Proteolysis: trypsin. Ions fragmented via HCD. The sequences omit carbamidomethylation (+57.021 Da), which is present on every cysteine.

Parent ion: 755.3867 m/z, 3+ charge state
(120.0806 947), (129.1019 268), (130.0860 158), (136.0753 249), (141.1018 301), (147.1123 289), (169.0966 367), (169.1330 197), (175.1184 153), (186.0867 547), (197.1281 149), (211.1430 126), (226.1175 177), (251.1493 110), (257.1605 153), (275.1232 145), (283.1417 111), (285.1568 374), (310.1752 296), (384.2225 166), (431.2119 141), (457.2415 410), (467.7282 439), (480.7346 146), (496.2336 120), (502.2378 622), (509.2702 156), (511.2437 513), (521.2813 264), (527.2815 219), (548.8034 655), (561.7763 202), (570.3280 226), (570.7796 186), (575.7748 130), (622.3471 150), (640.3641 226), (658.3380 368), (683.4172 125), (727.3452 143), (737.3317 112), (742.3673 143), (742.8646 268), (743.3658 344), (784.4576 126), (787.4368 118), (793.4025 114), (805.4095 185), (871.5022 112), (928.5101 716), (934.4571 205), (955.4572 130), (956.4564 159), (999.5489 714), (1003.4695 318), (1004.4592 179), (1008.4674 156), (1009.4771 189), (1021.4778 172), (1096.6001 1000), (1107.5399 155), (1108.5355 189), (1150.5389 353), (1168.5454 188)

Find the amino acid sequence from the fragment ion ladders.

Precursor at m/z 755.3867 and 3+, hence neutral mass 2263.138 Da.

y series | from C-terminus | start H2O + H+ (19.018):
y1 147.1123: +128.0945 = K
y2 310.1752: +163.0629 = Y
y3 457.2415: +147.0663 = F
y4 570.3280: +113.0865 = L/I
y5 683.4172: +113.0892 = L/I
y6 784.4576: +101.0404 = T
y8 928.5101: +144.0525 = a gap consistent with G + S
y9 999.5489: +71.0388 = A
y10 1096.6001: +97.0512 = P
Gap from the last y ion to MH+: 1167.55 = an open gap

Series: b; read from: N-terminus; start: a proton (1.007):
b2 186.0867: +185.0794 = a gap consistent with A + N, or G + Q
b3 285.1568: +99.0701 = V
b4 384.2225: +99.0657 = V
b5 521.2813: +137.0588 = H
b6 658.3380: +137.0567 = H
b7 805.4095: +147.0715 = F
b8 934.4571: +129.0476 = E
b9 1021.4778: +87.0207 = S
b10 1168.5454: +147.0676 = F

So far the sequence reads <gap 185.0794>VVHHFESFPA<gap 144.0525>TLLFYK, with masses in place of the unread parts. Read L as L or I.

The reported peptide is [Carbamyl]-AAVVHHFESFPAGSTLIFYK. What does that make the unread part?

The gap of 185.0794 is [Carbamyl]-AA, calculated 185.080.
The gap of 144.0525 is GS, calculated 144.053.
Its calculated mass is 2263.143 Da, and the precursor gives 2263.138.

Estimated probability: 99%
Peaks accounted for:
y1: 147.1123
y2: 310.1752
y3: 457.2415
y4: 570.3280
y5: 683.4172
y6: 784.4576
y8: 928.5101
y9: 999.5489
y10: 1096.6001
y10²⁺: 548.8034
b2: 186.0867
b3: 285.1568
b4: 384.2225
b5: 521.2813
b6: 658.3380
b7: 805.4095
b8: 934.4571
b8²⁺: 467.7282
b9: 1021.4778
b9²⁺: 511.2437
b10: 1168.5454
y1-H2O: 129.1019
y1-NH3: 130.0860
b9-H2O: 1003.4695
b9-H2O²⁺: 502.2378
b10-H2O: 1150.5389
b10-H2O²⁺: 575.7748
a3: 257.1605
int. PA-CO: 141.1018
int. PA: 169.0966
int. PAG: 226.1175
int. HH: 275.1232
int. PAGSTL: 527.2815
imm(F): 120.0806
imm(Y): 136.0753